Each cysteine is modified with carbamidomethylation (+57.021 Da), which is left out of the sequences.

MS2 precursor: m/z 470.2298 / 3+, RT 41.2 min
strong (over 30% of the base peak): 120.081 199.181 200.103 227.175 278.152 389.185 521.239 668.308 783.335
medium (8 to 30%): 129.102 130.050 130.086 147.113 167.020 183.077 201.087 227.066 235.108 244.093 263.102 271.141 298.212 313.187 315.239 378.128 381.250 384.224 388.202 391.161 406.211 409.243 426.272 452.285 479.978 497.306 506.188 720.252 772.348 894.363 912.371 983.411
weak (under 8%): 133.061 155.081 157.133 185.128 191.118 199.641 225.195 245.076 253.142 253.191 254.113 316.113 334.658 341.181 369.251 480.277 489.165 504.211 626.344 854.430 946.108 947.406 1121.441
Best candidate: LLAQAEDFDQMK
Estimated confidence: 99%
Theoretical neutral mass: 1407.6704 Da
Matched intensity: 85%
Backbone bonds with an ion: 10 of 11
Measured neutral mass: 1407.668 Da
Residues whose order the peaks leave open: none
Fragment annotation: 120.081 [F immonium]; 521.239 [y4]; 783.335 [y6]; 227.175 [b2]; 199.181 [a2]; 668.308 [y5]; 389.185 [y3-NH3]; 200.103 [AQ internal]; 278.152 [y2]; 244.093 [DQ internal]; 235.108 [DF-CO internal]; 298.212 [b3]; 426.272 [b4]; 388.202 [y3-H2O]; 263.102 [DF internal]; 406.211 [y3]; 313.187 [LAQ internal]; 147.113 [y1]; 497.306 [b5]; 271.141 [AQA internal]; 384.224 [LAQA internal]; 391.161 [FDQ internal]; 129.102 [y1-H2O]; 130.086 [y1-NH3]; 183.077 [AE-H2O internal]; 201.087 [AE internal]; 983.411 [y8]; 409.243 [b4-NH3]; 227.066 [ED-H2O internal]; 506.188 [DFDQ internal]; 912.371 [y7]; 894.363 [y7-H2O]; 378.128 [DFD internal]; 334.658 [y5^2]; 185.128 [LA internal]; 480.277 [b5-NH3]; 245.076 [ED internal]; 157.133 [LA-CO internal]; 504.211 [y4-NH3]; 316.113 [AED internal]; 626.344 [b6]

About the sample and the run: The material is from Homo sapiens. Peptides were generated by digestion with trypsin. Ions fragmented via HCD.